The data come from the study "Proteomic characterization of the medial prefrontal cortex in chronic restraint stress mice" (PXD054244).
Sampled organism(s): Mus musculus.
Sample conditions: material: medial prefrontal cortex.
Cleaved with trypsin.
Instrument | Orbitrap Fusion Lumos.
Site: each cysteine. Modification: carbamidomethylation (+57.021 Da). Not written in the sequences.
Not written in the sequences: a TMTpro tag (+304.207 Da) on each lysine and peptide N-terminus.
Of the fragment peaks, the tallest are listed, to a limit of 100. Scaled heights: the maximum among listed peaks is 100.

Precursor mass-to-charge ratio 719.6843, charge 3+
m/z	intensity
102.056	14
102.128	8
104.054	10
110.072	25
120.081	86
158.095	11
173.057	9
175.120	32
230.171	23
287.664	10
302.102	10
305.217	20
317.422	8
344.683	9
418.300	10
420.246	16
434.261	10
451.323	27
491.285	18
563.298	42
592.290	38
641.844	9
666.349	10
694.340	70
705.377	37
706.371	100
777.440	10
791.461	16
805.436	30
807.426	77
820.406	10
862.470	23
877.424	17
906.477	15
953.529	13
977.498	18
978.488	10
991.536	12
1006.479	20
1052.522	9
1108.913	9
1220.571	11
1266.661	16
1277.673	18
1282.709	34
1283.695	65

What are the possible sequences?
EEMLLACEGDIGTCVR
Conf.: almost certain

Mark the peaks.
mz,ion
807.426,b_4
694.340,b_3
563.298,b_2
592.290,y_5
705.377,y_6
175.120,y_1
305.217,whole tag
1006.479,y_9
877.424,y_8
102.056,imm E
991.536,b_6
158.095,y_1-NH3
666.349,a_3
302.102,int EGD
434.261,b_1
104.054,imm M
820.406,y_7
344.683,y_6-NH3²⁺